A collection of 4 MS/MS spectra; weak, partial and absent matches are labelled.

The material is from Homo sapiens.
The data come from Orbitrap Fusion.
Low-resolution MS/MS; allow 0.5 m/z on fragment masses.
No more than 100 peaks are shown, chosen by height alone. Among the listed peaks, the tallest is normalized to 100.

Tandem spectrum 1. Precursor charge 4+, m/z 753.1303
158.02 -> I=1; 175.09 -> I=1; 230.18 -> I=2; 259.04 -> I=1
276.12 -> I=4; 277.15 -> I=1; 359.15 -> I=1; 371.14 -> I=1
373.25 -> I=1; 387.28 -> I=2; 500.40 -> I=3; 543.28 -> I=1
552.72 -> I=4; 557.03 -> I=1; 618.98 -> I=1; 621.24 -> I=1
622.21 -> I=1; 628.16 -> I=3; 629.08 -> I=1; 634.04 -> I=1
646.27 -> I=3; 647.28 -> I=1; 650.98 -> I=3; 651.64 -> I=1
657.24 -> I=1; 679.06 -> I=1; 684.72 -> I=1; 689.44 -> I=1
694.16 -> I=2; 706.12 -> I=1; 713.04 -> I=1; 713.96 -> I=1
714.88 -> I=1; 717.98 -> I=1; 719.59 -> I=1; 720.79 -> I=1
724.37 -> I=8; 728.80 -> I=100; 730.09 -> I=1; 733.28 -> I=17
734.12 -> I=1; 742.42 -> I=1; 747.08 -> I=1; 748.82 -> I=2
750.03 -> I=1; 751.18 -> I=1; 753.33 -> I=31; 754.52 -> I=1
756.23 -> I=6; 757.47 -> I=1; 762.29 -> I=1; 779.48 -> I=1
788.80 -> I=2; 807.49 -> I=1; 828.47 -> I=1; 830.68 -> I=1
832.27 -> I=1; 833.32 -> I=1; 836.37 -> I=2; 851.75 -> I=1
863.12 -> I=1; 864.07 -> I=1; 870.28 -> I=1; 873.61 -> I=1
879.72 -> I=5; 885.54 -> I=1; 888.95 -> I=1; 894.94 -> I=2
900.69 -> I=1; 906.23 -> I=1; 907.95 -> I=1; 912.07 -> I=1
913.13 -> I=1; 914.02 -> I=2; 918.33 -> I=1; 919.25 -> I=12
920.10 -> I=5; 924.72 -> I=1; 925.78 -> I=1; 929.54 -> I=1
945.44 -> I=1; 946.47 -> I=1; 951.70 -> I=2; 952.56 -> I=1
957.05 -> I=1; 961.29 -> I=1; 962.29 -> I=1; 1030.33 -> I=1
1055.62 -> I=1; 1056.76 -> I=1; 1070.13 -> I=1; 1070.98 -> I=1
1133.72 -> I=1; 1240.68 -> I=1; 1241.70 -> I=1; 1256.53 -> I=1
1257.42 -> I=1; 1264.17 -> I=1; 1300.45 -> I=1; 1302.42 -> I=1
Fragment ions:
  276.12 y2 +TR
  646.27 y6
  500.40 b5++
  694.16 b13-H3PO4+++
  879.72 b19-H3PO4+++
  728.80 precursor-H3PO4++++
  748.82 precursor-H2O++++
  647.28 y6 isotope
Peptide matches:
- [+229.1629]-EGK[+229.1629]PEIEGK[+229.1629]PES[+79.9663]EGEPGSETR (confidence 55%)
- [+229.1629]-EGK[+229.1629]PEIEGK[+229.1629]PESEGEPGS[+79.9663]ETR (confidence 30%)
Protein's organism: Homo sapiens

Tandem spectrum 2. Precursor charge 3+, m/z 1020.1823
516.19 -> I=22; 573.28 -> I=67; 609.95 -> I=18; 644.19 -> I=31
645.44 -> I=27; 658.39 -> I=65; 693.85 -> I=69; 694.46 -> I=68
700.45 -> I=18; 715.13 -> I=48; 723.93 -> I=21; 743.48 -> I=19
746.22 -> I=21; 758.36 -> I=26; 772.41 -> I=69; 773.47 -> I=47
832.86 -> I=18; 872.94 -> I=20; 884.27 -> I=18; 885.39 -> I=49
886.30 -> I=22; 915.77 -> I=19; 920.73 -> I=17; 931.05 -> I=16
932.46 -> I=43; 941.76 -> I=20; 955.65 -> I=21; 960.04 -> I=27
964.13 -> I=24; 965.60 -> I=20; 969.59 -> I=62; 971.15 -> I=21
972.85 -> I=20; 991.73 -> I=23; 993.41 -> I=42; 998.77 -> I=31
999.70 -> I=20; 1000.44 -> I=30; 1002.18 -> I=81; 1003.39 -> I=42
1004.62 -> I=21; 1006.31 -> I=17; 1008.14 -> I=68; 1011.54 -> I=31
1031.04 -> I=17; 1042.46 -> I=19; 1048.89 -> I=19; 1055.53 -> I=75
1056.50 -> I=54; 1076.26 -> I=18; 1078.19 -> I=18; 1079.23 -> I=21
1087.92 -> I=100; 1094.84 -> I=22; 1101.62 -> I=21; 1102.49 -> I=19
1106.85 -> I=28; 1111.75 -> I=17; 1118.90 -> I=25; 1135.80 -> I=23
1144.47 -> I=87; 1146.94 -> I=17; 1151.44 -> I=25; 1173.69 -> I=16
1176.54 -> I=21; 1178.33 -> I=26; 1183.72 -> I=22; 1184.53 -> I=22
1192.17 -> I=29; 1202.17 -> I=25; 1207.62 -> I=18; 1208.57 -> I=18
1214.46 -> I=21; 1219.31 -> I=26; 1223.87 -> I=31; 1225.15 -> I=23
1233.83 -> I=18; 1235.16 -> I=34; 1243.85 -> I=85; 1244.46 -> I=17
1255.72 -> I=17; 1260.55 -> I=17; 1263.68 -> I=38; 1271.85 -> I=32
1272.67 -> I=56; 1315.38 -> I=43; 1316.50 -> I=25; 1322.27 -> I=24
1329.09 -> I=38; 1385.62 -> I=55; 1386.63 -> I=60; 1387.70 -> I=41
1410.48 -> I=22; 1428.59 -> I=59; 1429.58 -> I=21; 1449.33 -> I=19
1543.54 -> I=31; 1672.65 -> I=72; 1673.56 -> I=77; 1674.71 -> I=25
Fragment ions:
  516.19 y4
  573.28 y5 +G
  644.19 y6 +A
  772.41 y7 +Q
  885.39 y8 +I
  1055.53 y10 +GL
  609.95 y11++ +Y
  645.44 y12++ +A
  1386.63 y13 +P
  693.85 y13++
  758.36 y14++ +E
  1207.62 y21++
  1428.59 b10
  1543.54 b11 +D
  1672.65 b12 +E
  1002.18 b15++ +PAY
  1031.04 b16++ +G
  1087.92 b17++ +L
  1144.47 b18++ +I
  1243.85 b20++ +QA
  1329.09 b22++ +GL
  1385.62 b23++ +L
  993.41 b15-H2O++
  1271.85 y22++ or b21++
  1315.38 y23++ or b9
  886.30 y8 isotope
  1056.50 y10 isotope
  1387.70 y13 isotope
  1429.58 b10 isotope
  1673.56 b12 isotope
Peptide matches:
- [+229.1629]-SLSQS[+79.9663]FENLLDEPAYGLIQAGLLDR (confidence 55%)
- [+229.1629]-SLS[+79.9663]QSFENLLDEPAYGLIQAGLLDR (confidence 30%)
- [+229.1629]-S[+79.9663]LSQSFENLLDEPAYGLIQAGLLDR (confidence 10%)
Protein's organism: Homo sapiens

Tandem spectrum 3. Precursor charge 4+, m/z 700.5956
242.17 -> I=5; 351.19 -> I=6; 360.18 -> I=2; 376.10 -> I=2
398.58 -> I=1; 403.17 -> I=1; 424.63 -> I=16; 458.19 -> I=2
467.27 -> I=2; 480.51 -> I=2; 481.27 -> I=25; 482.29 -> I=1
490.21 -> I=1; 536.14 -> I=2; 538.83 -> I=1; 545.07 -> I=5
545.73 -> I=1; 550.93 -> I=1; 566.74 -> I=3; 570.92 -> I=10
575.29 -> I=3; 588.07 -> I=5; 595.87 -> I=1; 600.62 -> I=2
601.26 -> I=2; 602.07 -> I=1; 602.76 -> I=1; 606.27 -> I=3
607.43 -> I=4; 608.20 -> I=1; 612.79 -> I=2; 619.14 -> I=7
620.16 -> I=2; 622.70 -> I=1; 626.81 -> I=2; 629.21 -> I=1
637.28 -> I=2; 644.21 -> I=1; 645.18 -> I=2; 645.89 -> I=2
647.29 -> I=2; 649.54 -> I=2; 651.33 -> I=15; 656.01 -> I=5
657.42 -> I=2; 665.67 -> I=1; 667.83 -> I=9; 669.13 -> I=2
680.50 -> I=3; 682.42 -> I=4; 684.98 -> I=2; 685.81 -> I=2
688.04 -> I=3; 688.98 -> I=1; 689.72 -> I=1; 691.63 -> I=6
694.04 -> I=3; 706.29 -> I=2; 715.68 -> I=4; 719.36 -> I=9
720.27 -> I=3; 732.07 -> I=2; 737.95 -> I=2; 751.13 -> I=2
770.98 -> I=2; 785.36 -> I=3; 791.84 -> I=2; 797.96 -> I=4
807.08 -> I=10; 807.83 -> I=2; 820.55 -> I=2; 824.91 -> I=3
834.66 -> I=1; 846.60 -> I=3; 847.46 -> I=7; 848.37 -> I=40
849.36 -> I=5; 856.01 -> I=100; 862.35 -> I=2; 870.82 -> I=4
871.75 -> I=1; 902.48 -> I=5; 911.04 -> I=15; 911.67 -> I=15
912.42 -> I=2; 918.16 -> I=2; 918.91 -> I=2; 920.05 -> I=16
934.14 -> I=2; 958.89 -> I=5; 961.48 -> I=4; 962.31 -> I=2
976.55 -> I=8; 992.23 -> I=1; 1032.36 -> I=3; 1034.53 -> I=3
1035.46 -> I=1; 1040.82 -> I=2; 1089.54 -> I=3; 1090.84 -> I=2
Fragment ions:
  566.74 y10++
  685.81 y12++ +AS[+79.9663]
  856.01 y15++ +PSR
  570.92 y15+++
  920.05 y16++ +Q
  976.55 y17++ +I
  651.33 y17+++
  606.27 b4
  719.36 b5 +L
  848.37 b6 +E
  961.48 b7 +I
  481.27 b7++
  1089.54 b8 +Q
  1034.53 b17++
  911.04 y16-H2O++
  785.36 b13-H3PO4++
  424.63 b6++ or y7++
  807.08 y15-H3PO4++ or y14++
  720.27 b5 isotope
  849.36 b6 isotope
  962.31 b7 isotope
Peptide matches:
- [+229.1629]-STSTLEIQPSRAS[+79.9663]PTSDIESVER (confidence 90%)
- [+229.1629]-STSTLEIQPS[+79.9663]RASPTSDIESVER (confidence 10%)
Error: -0.2 ppm
Protein's organism: Homo sapiens

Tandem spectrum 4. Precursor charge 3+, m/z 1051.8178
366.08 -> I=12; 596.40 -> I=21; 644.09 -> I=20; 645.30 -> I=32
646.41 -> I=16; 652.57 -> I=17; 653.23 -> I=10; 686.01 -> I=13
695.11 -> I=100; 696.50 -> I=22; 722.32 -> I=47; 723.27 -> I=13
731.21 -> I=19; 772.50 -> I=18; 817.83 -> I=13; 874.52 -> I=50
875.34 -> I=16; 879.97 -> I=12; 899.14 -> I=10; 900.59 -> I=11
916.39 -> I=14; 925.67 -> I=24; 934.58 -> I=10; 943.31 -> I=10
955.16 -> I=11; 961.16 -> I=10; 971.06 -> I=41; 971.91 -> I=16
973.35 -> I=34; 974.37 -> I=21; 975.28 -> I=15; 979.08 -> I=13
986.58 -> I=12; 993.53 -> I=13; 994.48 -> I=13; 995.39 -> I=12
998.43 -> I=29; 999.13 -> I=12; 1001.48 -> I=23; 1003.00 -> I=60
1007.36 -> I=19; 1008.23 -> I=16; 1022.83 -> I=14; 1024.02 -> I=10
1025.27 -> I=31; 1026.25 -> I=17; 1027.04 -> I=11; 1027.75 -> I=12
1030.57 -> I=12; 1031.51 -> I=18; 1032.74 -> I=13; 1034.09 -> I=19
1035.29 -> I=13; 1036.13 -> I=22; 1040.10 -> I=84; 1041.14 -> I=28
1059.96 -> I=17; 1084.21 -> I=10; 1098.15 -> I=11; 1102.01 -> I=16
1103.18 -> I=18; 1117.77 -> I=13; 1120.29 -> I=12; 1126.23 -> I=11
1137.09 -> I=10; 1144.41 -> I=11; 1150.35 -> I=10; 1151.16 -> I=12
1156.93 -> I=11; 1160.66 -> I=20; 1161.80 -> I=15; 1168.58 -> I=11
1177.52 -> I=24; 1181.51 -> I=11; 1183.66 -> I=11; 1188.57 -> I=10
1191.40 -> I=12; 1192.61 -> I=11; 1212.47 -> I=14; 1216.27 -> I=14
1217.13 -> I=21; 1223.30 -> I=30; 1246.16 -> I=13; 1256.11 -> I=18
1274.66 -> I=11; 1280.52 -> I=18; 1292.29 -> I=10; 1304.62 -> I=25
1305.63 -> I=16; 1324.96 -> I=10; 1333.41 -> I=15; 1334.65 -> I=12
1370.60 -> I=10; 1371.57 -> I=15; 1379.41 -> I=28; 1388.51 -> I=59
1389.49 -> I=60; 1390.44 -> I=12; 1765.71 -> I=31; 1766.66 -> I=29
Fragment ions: nothing assigned
Peptide matches: no reliable match